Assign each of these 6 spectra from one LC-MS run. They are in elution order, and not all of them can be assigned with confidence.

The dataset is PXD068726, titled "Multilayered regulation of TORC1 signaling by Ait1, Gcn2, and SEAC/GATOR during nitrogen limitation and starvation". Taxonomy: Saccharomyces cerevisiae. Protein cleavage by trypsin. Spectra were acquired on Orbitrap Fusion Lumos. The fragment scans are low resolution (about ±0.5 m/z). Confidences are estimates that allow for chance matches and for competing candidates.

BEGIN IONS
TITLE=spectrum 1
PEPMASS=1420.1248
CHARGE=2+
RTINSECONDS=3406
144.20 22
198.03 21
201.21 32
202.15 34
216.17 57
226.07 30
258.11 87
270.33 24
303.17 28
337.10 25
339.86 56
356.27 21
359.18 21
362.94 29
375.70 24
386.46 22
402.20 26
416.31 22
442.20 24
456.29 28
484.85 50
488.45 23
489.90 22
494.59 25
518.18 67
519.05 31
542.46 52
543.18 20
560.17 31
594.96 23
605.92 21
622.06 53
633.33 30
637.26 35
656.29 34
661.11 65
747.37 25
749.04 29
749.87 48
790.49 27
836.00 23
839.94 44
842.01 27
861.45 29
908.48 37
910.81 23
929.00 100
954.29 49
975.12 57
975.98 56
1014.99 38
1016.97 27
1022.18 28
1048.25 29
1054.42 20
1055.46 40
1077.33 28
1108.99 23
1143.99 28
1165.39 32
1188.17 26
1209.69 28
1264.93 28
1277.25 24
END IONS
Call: SLNTSGISNSSGTNNNNSNNNNDNEQK selected as M+1
How sure: 0.90
Other candidates: none
Bonds covered: 9 of 26 | From protein: GTPase-activating protein BEM2/IPL2 (BEM2, P39960)
Peak assignments: 201.21 -> b2+ | 416.31 -> b4+ | 518.18 -> y4+ | 519.05 -> y4+ iso1 | 543.18 -> b6-NH3+ | 560.17 -> b6+ | 633.33 -> y5+ | 656.29 -> b7-NH3+ | 747.37 -> y6+ | 861.45 -> y7+ | 975.12 -> y8+ | 1048.25 -> b11+ | 1077.33 -> a12+

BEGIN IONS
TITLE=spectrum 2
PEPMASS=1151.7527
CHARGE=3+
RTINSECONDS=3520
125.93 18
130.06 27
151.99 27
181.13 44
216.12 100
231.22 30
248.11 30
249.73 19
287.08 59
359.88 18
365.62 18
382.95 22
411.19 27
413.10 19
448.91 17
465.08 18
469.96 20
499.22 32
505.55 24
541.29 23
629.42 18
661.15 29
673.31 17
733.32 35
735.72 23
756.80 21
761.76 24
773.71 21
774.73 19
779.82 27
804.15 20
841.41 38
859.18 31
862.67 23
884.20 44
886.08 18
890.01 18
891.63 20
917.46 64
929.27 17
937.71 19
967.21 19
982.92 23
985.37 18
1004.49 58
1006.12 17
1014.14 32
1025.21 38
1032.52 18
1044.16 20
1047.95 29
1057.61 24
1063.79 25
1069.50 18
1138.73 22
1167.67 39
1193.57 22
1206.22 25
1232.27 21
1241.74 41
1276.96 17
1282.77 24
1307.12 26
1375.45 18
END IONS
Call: SQADDEEGDGDRES[Phospho]DS[Phospho]DDDSYSPSNKNETK selected as M+1
How sure: 0.15
Other candidates: SQADDEEGDGDRES[Phospho]DSDDDS[Phospho]YSPSNKNETK selected as M+1 (0.15); SQADDEEGDGDRESDSDDDS[Phospho]YS[Phospho]PSNKNETK selected as M+1 (0.15); SQADDEEGDGDRESDS[Phospho]DDDS[Phospho]YSPSNKNETK selected as M+1 (0.15)
Peak assignments for the leading candidate: 130.06 -> y1-NH3+ | 216.12 -> b2+ | 248.11 -> y2+ | 287.08 -> b3+ | 499.22 -> b5-H2O+ | 733.32 -> y6+ | 884.20 -> y15++ | 917.46 -> y8+ | 929.27 -> b9-H2O+ | 1004.49 -> y9+ | 1025.21 -> y17++ | 1167.67 -> y19++ or y10+

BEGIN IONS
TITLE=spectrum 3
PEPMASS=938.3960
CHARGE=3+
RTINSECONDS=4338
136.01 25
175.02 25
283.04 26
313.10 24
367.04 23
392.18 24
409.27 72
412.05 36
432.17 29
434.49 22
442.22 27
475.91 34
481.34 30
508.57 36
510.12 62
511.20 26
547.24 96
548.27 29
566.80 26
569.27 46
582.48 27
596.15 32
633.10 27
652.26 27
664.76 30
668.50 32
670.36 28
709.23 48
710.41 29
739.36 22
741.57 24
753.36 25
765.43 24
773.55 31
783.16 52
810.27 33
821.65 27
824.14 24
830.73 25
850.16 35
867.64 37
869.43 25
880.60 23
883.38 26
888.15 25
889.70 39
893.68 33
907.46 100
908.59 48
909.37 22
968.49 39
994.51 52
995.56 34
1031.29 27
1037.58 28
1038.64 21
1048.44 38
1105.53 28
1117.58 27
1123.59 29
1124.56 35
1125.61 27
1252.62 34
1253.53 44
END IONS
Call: RFQDPSDSDLNDDGDS[Phospho]TGTGAATPHR selected as M+1
How sure: 0.98
Other candidates: none
Bonds covered: 12 of 25 | From protein: Inactive deaminase YJL070C (YJL070C, P40361)
Peak assignments: 175.02 -> y1+ | 392.18 -> y3-NH3+ | 409.27 -> y3+ | 432.17 -> b3+ | 434.49 -> y9++ | 510.12 -> y4+ | 511.20 -> y4+ iso1 | 547.24 -> b4+ | 548.27 -> b4+ iso1 | 652.26 -> y6+ | 709.23 -> y7+ | 710.41 -> y7+ iso1 | 753.36 -> b13++ | 810.27 -> y8+ | 867.64 -> y9+ | 968.49 -> y10+ | 1037.58 -> y11-H3PO4+ | 1038.64 -> y11-H3PO4+ iso1 | 1048.44 -> b9+

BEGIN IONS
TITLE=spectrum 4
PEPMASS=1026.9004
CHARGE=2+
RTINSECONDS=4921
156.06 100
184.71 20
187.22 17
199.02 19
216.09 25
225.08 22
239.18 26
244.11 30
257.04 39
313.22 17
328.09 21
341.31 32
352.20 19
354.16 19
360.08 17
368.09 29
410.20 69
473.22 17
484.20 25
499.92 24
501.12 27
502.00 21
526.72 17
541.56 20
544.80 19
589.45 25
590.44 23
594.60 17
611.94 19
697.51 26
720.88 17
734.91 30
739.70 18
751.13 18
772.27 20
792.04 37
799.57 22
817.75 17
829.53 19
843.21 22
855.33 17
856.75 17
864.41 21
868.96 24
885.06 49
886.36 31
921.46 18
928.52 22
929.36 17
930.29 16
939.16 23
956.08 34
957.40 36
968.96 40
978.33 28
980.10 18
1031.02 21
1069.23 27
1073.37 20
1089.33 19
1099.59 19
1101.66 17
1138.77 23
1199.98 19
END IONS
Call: SQEDEEHTILSDS[Phospho]DETH selected as M+1
How sure: 0.60
Other candidates: SQEDEEHTILS[Phospho]DSDETH selected as M+1 (0.35)
From protein: Serine/threonine-protein kinase RIM15 (RIM15, P43565)
Peak assignments for the leading candidate: 156.06 -> y1+ | 199.02 -> b2-NH3+ | 216.09 -> b2+ | 257.04 -> y2+ | 328.09 -> b3-NH3+ | 368.09 -> y3-H2O+ | 501.12 -> y4+ | 772.27 -> y7-H3PO4+ | 855.33 -> b7+ | 885.06 -> y8-H3PO4+ | 956.08 -> b8+ | 1069.23 -> b9+

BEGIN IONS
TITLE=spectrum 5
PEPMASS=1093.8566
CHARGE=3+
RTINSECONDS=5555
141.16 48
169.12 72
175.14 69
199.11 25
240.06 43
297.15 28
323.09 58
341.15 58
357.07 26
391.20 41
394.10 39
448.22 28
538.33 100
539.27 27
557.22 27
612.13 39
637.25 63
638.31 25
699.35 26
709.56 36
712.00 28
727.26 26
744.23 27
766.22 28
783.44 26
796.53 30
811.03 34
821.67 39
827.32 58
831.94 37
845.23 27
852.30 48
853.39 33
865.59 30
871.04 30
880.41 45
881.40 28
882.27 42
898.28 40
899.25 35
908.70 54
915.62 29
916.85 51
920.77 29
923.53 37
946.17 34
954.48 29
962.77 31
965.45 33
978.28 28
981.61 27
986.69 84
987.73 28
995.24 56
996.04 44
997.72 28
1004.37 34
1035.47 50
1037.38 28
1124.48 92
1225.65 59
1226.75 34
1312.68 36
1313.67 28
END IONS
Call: TSNNNNVTAVPAATPANTNNSTSNANTVFSER selected as M+1
How sure: 0.80
Other candidates: none
Peak assignments: 175.14 -> y1+ | 391.20 -> y3+ | 538.33 -> y4+ | 539.27 -> y4+ iso1 | 637.25 -> y5+ | 638.31 -> y5+ iso1 | 727.26 -> b7-NH3+ or b15++ | 744.23 -> b7+ | 845.23 -> b8+ | 852.30 -> y7+ | 853.39 -> y7+ iso1 | 923.53 -> y8+ | 962.77 -> y18++ | 1037.38 -> y9+ | 1124.48 -> y10+ | 1225.65 -> y11+ | 1226.75 -> y11+ iso1 | 1312.68 -> y12+ | 1313.67 -> y12+ iso1

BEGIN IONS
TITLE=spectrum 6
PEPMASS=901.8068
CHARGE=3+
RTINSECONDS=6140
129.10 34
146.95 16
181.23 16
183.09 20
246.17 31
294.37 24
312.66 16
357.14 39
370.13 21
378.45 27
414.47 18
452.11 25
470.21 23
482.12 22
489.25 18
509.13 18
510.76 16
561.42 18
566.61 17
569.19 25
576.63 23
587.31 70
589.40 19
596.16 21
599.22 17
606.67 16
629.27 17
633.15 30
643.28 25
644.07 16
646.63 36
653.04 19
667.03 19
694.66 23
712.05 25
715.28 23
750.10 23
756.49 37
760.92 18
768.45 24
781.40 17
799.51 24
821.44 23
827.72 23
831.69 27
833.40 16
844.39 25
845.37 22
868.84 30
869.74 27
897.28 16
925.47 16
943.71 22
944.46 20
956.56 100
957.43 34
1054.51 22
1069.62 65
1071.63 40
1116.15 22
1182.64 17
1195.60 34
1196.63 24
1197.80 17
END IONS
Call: RISNATIAEIGS[Phospho]PLQQVEKPDEVK selected as M+1
How sure: 0.99
Other candidates: none
Bonds covered: 10 of 23 | From protein: Membrane-anchored lipid-binding protein LAM5 (LAM5, P43560)
Peak assignments: 129.10 -> a1+ or y1-H2O+ | 246.17 -> y2+ | 294.37 -> y5++ | 357.14 -> b3+ | 414.47 -> b8++ | 587.31 -> y5+ | 643.28 -> b6+ | 715.28 -> y6+ or y19-H2O+++ | 756.49 -> b7+ | 768.45 -> y14-H3PO4++ | 799.51 -> a8+ | 831.69 -> b16-H3PO4++ | 844.39 -> y7+ | 868.84 -> p-H3PO4+++ | 925.47 -> y8-H2O+ or y17-H3PO4++ | 956.56 -> b9+ | 957.43 -> b9+ iso1 | 1054.51 -> y9-NH3+ | 1069.62 -> b10+ | 1071.63 -> y9+ | 1182.64 -> y10-NH3+ | 1195.60 -> b12-H3PO4+ | 1196.63 -> b12-H3PO4+ iso1